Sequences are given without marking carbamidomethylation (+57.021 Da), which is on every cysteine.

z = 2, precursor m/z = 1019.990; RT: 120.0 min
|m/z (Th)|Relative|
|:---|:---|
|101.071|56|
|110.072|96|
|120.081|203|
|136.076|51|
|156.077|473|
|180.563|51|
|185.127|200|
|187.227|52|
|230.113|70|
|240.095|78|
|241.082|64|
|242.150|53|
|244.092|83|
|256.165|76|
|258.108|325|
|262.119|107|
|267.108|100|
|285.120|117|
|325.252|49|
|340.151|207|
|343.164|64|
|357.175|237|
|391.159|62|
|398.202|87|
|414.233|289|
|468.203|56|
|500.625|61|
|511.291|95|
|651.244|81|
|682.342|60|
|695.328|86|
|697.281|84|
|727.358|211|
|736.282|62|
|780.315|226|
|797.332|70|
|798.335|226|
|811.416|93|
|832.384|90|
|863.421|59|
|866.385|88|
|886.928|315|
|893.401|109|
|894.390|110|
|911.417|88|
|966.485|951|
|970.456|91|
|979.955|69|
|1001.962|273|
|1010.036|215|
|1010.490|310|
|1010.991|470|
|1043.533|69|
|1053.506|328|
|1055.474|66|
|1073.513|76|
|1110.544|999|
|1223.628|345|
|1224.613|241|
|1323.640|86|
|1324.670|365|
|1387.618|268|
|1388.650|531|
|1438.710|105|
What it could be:
- QEVENNTLGSPAASELLEH isolated at M+1: highly likely
Calculated mass: 2036.9651 Da; Cleavages seen: 12 of 18
Interpreted peaks:
* 1110.544 = y11
* 966.485 = y9
* 156.077 = y1
* 1010.991 = parent-H2O^2 iso1
* 1324.670 = y13
* 1223.628 = y12
* 258.108 = b2
* 1010.490 = parent-H2O^2
* 357.175 = b3
* 798.335 = b7-H2O iso1
* 727.358 = y6
* 340.151 = b3-NH3
* 285.120 = y2
* 1438.710 = y14
* 267.108 = y2-H2O
* 110.072 = immonium H
* 511.291 = y4
* 911.417 = b8-NH3
* 398.202 = y3
* 697.281 = b6-NH3
* 244.092 = int(EN)
* 240.095 = b2-H2O
* 797.332 = b7-H2O
* 230.113 = a2
* 241.082 = b2-NH3
* 101.071 = a1
* 468.203 = b4-H2O

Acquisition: The sample derives from Homo sapiens. How were the ions fragmented? By HCD.